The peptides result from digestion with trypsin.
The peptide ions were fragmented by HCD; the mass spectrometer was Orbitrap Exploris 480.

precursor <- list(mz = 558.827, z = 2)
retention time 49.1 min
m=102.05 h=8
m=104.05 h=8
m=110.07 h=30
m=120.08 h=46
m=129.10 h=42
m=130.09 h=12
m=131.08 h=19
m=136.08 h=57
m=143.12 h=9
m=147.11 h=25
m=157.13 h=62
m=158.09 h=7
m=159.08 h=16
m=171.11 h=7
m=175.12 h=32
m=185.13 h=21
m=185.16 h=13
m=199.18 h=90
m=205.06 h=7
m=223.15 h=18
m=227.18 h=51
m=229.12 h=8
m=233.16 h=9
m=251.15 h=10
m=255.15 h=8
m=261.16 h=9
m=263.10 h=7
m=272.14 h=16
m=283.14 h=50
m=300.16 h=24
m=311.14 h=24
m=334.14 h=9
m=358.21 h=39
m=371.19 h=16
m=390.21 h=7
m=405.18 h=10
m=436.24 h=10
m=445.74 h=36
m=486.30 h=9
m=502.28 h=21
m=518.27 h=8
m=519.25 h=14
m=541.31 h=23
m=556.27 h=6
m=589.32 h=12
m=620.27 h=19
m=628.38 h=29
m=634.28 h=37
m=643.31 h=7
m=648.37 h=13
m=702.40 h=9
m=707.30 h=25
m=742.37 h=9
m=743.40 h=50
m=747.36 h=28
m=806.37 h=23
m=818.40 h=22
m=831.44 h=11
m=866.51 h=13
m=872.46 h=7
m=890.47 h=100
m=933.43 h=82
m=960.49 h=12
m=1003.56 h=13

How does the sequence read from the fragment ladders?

Precursor m/z = 558.827, charge = 2+, neutral mass = 1115.639 Da.

From a start of water plus a proton (19.018), the y ions read from the C-terminal end:
y1 147.11: +128.09 = K
y 261.16: +114.05 = perhaps N, or G + G
y 358.21: +97.05 = P
y 486.30: +128.09 = K
y 628.38: +142.08 = perhaps A + A
y 743.40: +115.02 = D
y 890.47: +147.07 = F
y 1003.56: +113.09 = L/I
MH+ minus the last y ion: 113.09 = L/I

Reading, N- to C-terminus: LLFD[142.08]KP[114.05]K (unresolved stretches are given as masses). Any L could be I.

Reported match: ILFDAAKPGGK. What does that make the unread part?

Gap 142.08 -> AA (142.074)
Gap 114.05 -> GG (114.043)
Calculated mass 1115.634 Da; observed 1115.639 Da.

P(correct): 99%
Fragment matches: {"890.47": "y9", "199.18": "a2", "227.18": "b2", "743.40": "y8", "120.08": "immonium F", "129.10": "y1-H2O", "358.21": "y4", "445.74": "y9^2", "628.38": "y7", "147.11": "y1", "502.28": "y10^2", "1003.56": "y10", "130.09": "y1-NH3", "405.18": "int(FDAA)", "486.30": "y5", "334.14": "int(FDA)", "261.16": "y3", "872.46": "y9-H2O"}
Another precursor seems to contribute: SAEEIAEIEK, 2+, precursor 559.78. Ions: b2 159.08, y5 589.32, y6 702.40, y7 831.44, y8 960.49